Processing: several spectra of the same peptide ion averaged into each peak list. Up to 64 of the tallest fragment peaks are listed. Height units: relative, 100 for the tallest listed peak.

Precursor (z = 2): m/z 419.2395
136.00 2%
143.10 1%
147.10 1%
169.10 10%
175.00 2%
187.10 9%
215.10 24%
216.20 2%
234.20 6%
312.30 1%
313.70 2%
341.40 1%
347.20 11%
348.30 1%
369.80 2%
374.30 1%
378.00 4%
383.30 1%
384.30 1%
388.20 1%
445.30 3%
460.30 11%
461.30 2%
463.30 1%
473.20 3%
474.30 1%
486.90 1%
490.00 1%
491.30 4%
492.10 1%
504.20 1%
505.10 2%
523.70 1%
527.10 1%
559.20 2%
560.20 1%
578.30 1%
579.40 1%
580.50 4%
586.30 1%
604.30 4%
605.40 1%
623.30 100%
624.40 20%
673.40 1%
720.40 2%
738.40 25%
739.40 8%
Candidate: VDYLISK, very high
PTMs: none
Calculated monoisotopic mass: 836.4644 Da
Explained intensity: 80%
Organism: Escherichia coli
Order not shown by the fragments: S6-K7
What each peak is:
136.00 2% ?
143.10 1% ?
147.10 1% ?
169.10 10% ?
175.00 2% ?
187.10 9% a2
215.10 24% b2
216.20 2% ?
234.20 6% y2
312.30 1% ?
313.70 2% ?
341.40 1% ?
347.20 11% y3
348.30 1% ?
369.80 2% ?
374.30 1% ?
378.00 4% ?
383.30 1% ?
384.30 1% ?
388.20 1% ?
445.30 3% ?
460.30 11% y4
461.30 2% y4 13C
463.30 1% ?
473.20 3% b4-H2O
474.30 1% b4-H2O 13C
486.90 1% ?
490.00 1% ?
491.30 4% b4
492.10 1% b4 13C
504.20 1% ?
505.10 2% ?
523.70 1% ?
527.10 1% ?
559.20 2% ?
560.20 1% ?
578.30 1% ?
579.40 1% ?
580.50 4% ?
586.30 1% ?
604.30 4% b5
605.40 1% ?
623.30 100% y5
624.40 20% y5 13C
673.40 1% ?
720.40 2% y6-H2O
738.40 25% y6
739.40 8% y6 13C

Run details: Sample from Escherichia coli. Fragment ions were generated by CID. Fragment m/z values are accurate only to about 0.5.